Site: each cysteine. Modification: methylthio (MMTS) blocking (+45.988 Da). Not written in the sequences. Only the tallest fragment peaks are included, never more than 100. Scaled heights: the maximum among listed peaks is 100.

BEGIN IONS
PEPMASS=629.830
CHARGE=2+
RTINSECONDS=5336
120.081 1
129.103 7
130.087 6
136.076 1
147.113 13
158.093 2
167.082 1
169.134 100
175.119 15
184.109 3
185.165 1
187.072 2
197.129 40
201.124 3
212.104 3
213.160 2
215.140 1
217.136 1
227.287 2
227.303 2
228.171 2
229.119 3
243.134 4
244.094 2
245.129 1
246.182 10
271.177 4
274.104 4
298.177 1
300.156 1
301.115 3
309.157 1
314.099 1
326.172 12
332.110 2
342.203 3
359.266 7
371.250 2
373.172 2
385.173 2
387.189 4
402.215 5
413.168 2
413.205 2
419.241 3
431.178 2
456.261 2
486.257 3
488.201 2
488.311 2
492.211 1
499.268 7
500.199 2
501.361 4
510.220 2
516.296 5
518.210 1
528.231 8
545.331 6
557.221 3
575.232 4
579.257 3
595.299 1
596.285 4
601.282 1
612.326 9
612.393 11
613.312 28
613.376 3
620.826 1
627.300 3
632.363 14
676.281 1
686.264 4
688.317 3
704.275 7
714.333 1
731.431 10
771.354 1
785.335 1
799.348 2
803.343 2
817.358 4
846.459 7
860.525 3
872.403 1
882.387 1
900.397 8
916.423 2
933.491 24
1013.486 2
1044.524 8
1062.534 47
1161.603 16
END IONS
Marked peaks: 147.113 -> y1; 246.182 -> y2; 359.266 -> y3; 488.311 -> y4; 545.331 -> y5; 632.363 -> y6; 731.431 -> y7; 846.459 -> y8; 933.491 -> y9; 1062.534 -> y10; 1161.603 -> y11; 197.129 -> b2; 326.172 -> b3; 413.205 -> b4; 528.231 -> b5; 627.300 -> b6; 714.333 -> b7; 771.354 -> b8; 900.397 -> b9; 1013.486 -> b10; 129.103 -> y1-H2O; 130.087 -> y1-NH3; 228.171 -> y2-H2O; 1044.524 -> y10-H2O; 510.220 -> b5-H2O; 882.387 -> b9-H2O; 169.134 -> a2; 298.177 -> a3; 872.403 -> a9; 620.826 -> parent-H2O²⁺; 185.165 -> int(IV-CO); 187.072 -> int(GE); 201.124 -> int(VE-CO); 213.160 -> int(IV); 215.140 -> int(EI-CO); 229.119 -> int(VE); 243.134 -> int(EI); 274.104 -> int(SGE); 300.156 -> int(GEI); 314.099 -> int(ESD-H2O); 332.110 -> int(ESD); 342.203 -> int(EIV); 373.172 -> int(VSGE); 387.189 -> int(SGEI); 431.178 -> int(VESD)
Match: PVESDVSGEIVK - 99%
PTMs: none
Formula: C54H91N13O21
Share of listed intensity explained: 69%
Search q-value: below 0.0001
Measured neutral mass: 1257.645 Da
Peptide ends: one end was not made by the enzyme
Stretches of unproven order: none

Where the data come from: Sampled organism(s): Arabidopsis thaliana. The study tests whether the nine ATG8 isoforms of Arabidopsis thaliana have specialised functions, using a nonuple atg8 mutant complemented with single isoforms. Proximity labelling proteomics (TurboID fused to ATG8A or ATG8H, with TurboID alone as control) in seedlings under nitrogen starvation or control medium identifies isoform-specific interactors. Recorded for this sample: strain: Col-0; material: seedlings, 7-day-old; extract: streptavidin pull-down of biotinylated proteins, on-bead trypsin digest. Proteolysis was carried out with trypsin. Instrument: Orbitrap Exploris 480; fragmentation: HCD.